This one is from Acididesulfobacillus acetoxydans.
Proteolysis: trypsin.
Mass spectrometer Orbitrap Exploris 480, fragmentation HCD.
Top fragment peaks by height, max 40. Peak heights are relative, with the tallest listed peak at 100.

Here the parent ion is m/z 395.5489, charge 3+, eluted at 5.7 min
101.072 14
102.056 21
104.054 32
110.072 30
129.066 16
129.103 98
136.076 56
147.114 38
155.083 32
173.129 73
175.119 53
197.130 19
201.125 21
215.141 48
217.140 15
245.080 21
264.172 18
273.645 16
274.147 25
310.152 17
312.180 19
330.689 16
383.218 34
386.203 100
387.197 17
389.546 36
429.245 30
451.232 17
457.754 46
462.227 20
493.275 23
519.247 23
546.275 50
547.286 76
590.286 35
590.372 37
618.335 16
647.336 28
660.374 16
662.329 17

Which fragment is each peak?
| m/z | ion |
|---|---|
| 101.072 | a1 |
| 102.056 | imm. E |
| 129.103 | y1-H2O |
| 147.114 | y1 |
| 310.152 | b4-H2O |
| 386.203 | y3-H2O |
| 389.546 | parent-H2O^3 |
| 429.245 | y7^2 |
| 457.754 | y8^2 |
| 493.275 | y9^2 |
| 519.247 | y4 |
| 647.336 | y5 |

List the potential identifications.
  QAAGPLKDEQK | 0.99

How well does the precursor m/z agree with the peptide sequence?
From the calculated m/z, 395.5472, an error of +4.4 ppm follows.

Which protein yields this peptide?
Beta-lactamase superfamily domain protein (DEACI_0400, A0A8S0VVL8), residues 88 to 98.

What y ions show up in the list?
y1, y4, y5, y7, y8 and y9.